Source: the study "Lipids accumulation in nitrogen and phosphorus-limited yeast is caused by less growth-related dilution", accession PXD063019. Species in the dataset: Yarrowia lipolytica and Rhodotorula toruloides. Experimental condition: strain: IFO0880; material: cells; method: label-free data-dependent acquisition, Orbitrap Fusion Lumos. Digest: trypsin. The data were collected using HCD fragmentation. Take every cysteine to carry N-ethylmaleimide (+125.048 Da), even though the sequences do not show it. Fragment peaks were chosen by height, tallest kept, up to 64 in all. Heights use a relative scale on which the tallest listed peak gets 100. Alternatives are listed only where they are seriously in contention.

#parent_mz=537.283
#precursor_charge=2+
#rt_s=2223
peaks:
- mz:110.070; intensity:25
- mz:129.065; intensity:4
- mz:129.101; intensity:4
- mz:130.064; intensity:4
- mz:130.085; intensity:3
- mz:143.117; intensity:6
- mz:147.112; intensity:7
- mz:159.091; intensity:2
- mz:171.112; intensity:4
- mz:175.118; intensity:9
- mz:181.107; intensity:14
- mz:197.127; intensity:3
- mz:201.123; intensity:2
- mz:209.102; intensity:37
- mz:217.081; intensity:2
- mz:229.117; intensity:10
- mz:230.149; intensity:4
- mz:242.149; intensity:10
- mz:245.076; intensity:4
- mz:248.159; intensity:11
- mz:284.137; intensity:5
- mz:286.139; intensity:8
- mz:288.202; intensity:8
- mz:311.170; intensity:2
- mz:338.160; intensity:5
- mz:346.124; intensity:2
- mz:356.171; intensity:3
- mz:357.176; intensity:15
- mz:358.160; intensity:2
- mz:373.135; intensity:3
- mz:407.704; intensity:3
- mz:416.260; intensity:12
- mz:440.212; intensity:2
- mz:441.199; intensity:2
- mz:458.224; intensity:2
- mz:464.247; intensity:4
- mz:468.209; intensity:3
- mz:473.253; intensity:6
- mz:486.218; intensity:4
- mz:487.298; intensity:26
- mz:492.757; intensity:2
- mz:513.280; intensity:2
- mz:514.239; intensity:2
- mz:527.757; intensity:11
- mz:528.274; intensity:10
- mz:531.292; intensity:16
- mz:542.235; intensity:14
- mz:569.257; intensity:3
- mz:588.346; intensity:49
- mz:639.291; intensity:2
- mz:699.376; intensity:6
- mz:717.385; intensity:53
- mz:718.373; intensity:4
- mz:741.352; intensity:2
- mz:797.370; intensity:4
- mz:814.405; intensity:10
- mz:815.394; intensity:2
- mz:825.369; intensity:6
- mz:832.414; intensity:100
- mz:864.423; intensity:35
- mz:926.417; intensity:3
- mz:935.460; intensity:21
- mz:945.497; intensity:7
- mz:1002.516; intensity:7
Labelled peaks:
b2 129.065
GL-CO internal 143.117
GL internal 171.112
y1 175.118
LD-CO internal 201.123
DE-CO internal 217.081
LD internal 229.117
b3 242.149
DE internal 245.076
GLD internal 286.139
y2 288.202
DET internal 346.124
b4 357.176
LDE internal 358.160
y7-H2O++ 407.704
y3 416.260
a5 458.224
y8-H2O++ 464.247
b5-H2O 468.209
y8++ 473.253
b5 486.218
y4 487.298
y9-H2O++ 492.757
parent-H2O++ 528.274
b6-H2O 569.257
y5 588.346
y6-H2O 699.376
y6 717.385
y7-H2O 814.405
y7-NH3 815.394
y7 832.414
y8 945.497
y9 1002.516
Top hit: AGLDETAQLR
Certainty: very high, 99%
Modifications: none
Elemental formula: C44H76N14O17
Intensity explained: 60%
Bonds covered: 9 of 9
Precursor neutral mass: 1072.551 Da
Likely also present: HAFGEPWTK/2 at m/z 536.76, with y1 147.112, b2 209.102, y2 248.159, b3 356.171, y4 531.292, b5 542.235, b6 639.291, b7 825.369, y7 864.423, b8 926.417, y8 935.460